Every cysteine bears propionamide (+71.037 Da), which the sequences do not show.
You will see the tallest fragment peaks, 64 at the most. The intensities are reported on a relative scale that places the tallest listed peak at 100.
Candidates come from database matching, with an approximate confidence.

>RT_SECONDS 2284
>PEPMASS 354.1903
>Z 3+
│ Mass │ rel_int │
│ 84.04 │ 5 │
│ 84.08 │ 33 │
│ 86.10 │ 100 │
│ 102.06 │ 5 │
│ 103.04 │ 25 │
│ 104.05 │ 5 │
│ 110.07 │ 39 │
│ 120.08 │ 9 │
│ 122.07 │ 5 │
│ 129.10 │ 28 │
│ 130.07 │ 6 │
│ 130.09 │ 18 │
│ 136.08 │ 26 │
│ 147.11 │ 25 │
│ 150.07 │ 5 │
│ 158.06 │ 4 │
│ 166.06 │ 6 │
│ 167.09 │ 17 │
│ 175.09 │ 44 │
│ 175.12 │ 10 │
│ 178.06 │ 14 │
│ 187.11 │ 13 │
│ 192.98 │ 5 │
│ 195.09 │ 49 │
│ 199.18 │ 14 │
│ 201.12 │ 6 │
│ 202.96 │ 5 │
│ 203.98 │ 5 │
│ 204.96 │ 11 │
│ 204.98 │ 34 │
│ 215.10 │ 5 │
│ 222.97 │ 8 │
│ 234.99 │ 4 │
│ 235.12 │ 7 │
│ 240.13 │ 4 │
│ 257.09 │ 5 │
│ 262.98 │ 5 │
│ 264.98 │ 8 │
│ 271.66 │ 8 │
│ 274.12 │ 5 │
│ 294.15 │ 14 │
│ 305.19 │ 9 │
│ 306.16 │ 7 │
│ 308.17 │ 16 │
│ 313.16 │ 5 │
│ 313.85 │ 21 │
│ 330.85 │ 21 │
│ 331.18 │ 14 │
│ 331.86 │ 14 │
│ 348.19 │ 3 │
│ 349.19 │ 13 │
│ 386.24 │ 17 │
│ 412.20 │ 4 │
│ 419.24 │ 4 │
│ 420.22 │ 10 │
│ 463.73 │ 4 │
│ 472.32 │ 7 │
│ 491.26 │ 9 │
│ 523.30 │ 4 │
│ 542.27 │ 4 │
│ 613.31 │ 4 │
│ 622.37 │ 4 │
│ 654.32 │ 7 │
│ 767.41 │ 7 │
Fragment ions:
Imm-K-NH3: 84.08
Imm-L/I: 86.10
Imm-H: 110.07
a2: 129.10
y1-NH3: 130.09
Imm-Y: 136.08
y1: 147.11
b3: 294.15
internal GHL: 308.17
y2-H2O: 331.18
internal LYA: 348.19
y2: 349.19
y3: 420.22
y4: 491.26
y5: 654.32
y6: 767.41
ID: VGHLYAAW[+15.9949]K 0.90
Modified residues: oxidation on W8
Elemental formula: C51H73N13O12
Calculated mass: 1059.5502 Da
Precursor mass error: -1.0 ppm
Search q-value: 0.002
Protein match: Hyaluronan and proteoglycan link protein 2 (HAPLN2, Q9GZV7)

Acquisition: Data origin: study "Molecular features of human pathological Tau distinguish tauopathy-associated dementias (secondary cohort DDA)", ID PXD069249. Taxon: Homo sapiens. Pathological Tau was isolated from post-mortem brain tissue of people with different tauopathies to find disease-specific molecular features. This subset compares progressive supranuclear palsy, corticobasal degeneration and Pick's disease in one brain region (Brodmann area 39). Recorded for this sample: material: brain tissue, Brodmann area 39; extract: sarkosyl-insoluble fraction; clinical group: progressive supranuclear palsy. Digest: trypsin. Instrument and fragmentation method: Q Exactive HF, HCD.